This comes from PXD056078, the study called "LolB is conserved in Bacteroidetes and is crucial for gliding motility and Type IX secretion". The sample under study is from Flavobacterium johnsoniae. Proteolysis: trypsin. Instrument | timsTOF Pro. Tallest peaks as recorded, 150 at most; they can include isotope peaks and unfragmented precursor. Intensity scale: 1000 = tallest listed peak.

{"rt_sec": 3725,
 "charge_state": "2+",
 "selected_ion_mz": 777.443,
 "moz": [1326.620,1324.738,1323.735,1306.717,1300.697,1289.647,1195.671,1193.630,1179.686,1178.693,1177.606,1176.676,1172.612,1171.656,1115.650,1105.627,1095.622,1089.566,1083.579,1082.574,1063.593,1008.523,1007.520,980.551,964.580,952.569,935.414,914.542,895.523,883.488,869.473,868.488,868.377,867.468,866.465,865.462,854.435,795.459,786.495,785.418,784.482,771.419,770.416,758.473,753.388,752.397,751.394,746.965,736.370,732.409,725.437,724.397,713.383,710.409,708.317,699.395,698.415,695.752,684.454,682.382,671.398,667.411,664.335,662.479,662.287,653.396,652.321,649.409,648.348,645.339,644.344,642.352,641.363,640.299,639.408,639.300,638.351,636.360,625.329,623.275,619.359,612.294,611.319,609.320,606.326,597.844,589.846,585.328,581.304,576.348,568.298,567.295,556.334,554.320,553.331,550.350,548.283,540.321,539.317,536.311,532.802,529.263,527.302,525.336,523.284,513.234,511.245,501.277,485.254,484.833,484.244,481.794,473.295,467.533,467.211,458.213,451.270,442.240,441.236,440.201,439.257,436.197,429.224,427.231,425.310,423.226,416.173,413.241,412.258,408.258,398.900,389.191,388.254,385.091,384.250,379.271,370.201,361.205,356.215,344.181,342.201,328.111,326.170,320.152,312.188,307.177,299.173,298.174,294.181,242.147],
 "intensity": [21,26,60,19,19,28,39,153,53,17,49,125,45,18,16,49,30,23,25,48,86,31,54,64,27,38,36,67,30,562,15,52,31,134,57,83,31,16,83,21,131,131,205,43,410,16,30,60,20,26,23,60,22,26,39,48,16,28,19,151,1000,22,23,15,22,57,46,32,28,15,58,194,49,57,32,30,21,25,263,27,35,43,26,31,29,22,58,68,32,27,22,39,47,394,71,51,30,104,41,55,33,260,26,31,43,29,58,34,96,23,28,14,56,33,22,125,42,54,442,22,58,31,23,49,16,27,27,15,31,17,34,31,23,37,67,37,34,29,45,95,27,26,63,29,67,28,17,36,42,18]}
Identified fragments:
  473.295 y4
  671.398 y6
  784.482 y7
  344.181 b3
  529.263 b5
  642.352 b6
  770.416 b7
  883.488 b8
  980.551 b9
  1323.735 b12
  342.201 y3-18
  556.334 y5-18
  653.396 y6-18
  895.523 y8-17
  326.170 b3-18
  511.245 b5-18
  625.329 b6-17
  753.388 b7-17
  865.462 b8-18
  1063.593 b10-18
  1176.676 b11-18
  1306.717 b12-17
  299.173 int LNA
  412.258 int LNAI
  427.231 int NAIQ
  441.236 int PTLE
  554.320 int PTLEL
  442.240 int PTLE isotope
  771.419 b7 isotope
  866.465 b8-18 isotope
  1324.738 b12 isotope
Candidates, best first: {"TELNAIQIPTLELV": "firm, 99%"}
Mods: none | Chemical formula: C70H120N16O23 | Theoretical neutral mass: 1552.8712 Da | Matched intensity: 53% | Cleavages seen: 8 of 13 | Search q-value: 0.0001 | Source protein: Uncharacterized protein (SAMN05444388_11124, A0A1M5T826) | Protein positions: 589-602 | Organism: Flavobacterium johnsoniae | Observed mass: 1552.871 Da | Stretches of unproven order: T1-L3, N4-A5, L11-E12, L13-V14